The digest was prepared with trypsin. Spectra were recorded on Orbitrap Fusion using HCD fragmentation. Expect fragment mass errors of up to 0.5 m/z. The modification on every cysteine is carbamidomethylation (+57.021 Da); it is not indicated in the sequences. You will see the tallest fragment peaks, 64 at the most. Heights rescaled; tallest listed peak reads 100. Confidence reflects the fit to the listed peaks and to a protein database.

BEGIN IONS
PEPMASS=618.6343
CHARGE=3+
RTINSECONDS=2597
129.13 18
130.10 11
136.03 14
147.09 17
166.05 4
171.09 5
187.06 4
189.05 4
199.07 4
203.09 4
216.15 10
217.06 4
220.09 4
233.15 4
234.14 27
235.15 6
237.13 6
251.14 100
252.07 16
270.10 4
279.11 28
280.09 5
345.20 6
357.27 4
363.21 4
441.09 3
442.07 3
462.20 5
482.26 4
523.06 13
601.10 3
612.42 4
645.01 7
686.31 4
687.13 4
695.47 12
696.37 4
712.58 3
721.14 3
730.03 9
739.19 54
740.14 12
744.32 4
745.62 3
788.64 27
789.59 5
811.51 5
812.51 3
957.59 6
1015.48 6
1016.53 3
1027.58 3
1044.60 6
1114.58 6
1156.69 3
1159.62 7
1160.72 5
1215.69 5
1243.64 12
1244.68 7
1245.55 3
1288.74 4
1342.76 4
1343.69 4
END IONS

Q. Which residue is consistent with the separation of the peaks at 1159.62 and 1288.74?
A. The gap is 129.12, which matches glutamate (E), residue mass 129.04.

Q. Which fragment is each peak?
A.
  147.09 y1
  234.14 y2
  363.21 y3
  462.20 y4
  957.59 y8
  1044.60 y9
  523.06 y9^2
  1159.62 y10
  1288.74 y11
  645.01 y11^2
  695.47 y12^2
  739.19 y13^2
  788.64 y14^2
  279.11 b2
  129.13 y1-H2O
  216.15 y2-H2O
  345.20 y3-H2O
  1027.58 y9-NH3
  730.03 y13-H2O^2
  251.14 a2
  136.03 imm. Y
  1160.72 y10 iso1

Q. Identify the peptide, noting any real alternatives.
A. {"DYVSTEDSPRLEVESK": 0.99}